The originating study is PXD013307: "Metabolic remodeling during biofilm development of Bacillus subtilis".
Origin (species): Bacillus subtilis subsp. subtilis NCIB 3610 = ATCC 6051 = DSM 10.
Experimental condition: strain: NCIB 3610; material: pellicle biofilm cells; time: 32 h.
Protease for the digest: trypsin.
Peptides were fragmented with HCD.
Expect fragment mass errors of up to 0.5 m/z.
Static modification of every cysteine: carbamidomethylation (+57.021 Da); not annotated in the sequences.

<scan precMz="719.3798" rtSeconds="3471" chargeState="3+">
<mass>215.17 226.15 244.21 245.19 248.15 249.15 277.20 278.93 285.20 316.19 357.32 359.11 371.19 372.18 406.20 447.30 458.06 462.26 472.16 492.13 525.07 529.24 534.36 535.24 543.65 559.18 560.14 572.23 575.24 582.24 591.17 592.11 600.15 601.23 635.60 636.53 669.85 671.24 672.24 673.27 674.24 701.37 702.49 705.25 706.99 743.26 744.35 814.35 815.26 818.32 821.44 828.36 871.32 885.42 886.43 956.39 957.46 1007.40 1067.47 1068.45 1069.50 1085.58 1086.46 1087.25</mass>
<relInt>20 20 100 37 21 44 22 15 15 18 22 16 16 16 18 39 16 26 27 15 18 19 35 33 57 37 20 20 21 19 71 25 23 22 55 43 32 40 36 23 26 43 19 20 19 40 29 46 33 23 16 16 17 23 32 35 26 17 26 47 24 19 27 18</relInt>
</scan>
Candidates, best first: {"YIEELGLPAYDAM(+15.99)VLTLTK": "90%"}
Mods: oxidation on M13
Chemical formula: C99H158N20O31S
Explained intensity: 14%
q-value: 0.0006
Protein: Aspartyl/glutamyl-tRNA(Asn/Gln) amidotransferase subunit B (gatB, A0A086DQ38)
Protein's organism: Bacillus subtilis
Measured neutral mass: 2155.118 Da
Order taken from the database: Y1-I2, E4-G6, P8-Y10, D11-A12, M13-L15, T16-L17, T18-K19
Annotated peaks: 249.15 a2 | 669.85 y12++ | 462.26 y4 | 818.32 b7 | 277.20 b2 | 575.24 y5 or b10++ | 248.15 y2 | 705.25 b6 | 406.20 b3 | 1007.40 y9 | 821.44 y7